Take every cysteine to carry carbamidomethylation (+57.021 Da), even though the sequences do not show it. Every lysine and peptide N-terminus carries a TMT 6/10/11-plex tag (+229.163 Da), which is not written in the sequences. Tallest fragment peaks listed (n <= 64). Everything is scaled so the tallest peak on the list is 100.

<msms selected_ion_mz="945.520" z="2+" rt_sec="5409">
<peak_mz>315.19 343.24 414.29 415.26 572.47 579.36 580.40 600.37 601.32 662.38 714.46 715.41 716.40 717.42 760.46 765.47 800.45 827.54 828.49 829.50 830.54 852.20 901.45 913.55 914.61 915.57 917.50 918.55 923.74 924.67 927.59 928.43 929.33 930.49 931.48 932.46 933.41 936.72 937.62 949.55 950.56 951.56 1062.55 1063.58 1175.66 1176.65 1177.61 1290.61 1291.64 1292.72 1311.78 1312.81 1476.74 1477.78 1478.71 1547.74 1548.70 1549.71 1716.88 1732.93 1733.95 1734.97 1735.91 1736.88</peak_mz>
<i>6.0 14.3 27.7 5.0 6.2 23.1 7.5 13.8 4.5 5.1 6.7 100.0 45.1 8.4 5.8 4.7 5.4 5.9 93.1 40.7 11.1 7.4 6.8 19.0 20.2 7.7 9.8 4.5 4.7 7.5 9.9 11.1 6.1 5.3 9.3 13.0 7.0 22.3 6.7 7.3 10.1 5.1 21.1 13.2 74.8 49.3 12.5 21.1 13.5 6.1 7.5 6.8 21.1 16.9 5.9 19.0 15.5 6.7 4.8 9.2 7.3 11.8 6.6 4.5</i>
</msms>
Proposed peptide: LAWDLLPSGEYQLR (99%)
Elemental formula: C85[13C]4H137N20[15N]O24
Share of listed intensity explained: 76%
Backbone bonds with an ion: 8 of 13
Precursor neutral mass: 1889.025 Da
Peak annotations: 715.41 b4, 828.49 b5, 1175.66 y10, 1176.65 y10 13C, 716.40 b4 13C, 829.50 b5 13C, 414.29 b2, 579.36 y4, 936.72 precursor-H2O^2, 1062.55 y9, 1290.61 y11, 1476.74 y12, 1547.74 y13, 913.55 a6, 1477.78 y12 13C, 1548.70 y13 13C, 343.24 b1, 600.37 b3, 1291.64 y11 13C, 1063.58 y9 13C, 932.46 y8-NH3, 931.48 y8-H2O, 1311.78 b10, 580.40 y4 13C, 949.55 y8, 933.41 y8-NH3 13C, 1312.81 b10 13C, 572.47 a3, 315.19 a1, 800.45 a5, 415.26 b2 13C, 765.47 y6, 601.32 b3 13C

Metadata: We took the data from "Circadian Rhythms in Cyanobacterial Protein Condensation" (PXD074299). Species sampled: Synechococcus elongatus PCC 7942 = FACHB-805. Recorded for this sample: strain: PCC 7942; time: dawn; extract: soluble supernatant fraction. The protease used was trypsin. These are CID spectra acquired on Orbitrap Fusion Lumos. Fragment m/z values are accurate only to about 0.5.